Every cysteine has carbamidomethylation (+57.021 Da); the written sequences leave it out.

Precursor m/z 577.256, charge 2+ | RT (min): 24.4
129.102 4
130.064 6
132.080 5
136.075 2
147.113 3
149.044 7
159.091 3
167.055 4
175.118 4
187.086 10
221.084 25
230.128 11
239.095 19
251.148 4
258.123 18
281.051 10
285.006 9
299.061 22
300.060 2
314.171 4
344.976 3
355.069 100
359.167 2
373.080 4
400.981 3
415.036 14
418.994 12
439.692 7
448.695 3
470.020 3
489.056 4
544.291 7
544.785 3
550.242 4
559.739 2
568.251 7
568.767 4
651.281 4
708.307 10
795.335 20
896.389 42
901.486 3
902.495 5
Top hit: AWTSGTNCTR - 0.99
Modified residues: only the fixed ones
Formula: C46H72N16O17S
Monoisotopic mass: 1152.4982 Da
Organism: Homo sapiens
Precursor neutral mass: 1152.497 Da
Termini: one end was not made by the enzyme
Order not shown by the fragments: A1-W2, N7-T9
Matched peaks:
159.091 → imm W
175.118 → y1
230.128 → a2
258.123 → b2
359.167 → b3
439.692 → y8-H2O^2
448.695 → y8^2
550.242 → y4
568.251 → prec-H2O^2
651.281 → y5
708.307 → y6
795.335 → y7
896.389 → y8

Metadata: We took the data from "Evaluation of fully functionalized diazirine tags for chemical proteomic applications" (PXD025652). The analysed material came from Homo sapiens. The sample was digested using trypsin. Spectra from Orbitrap Fusion Lumos, fragmentation method HCD.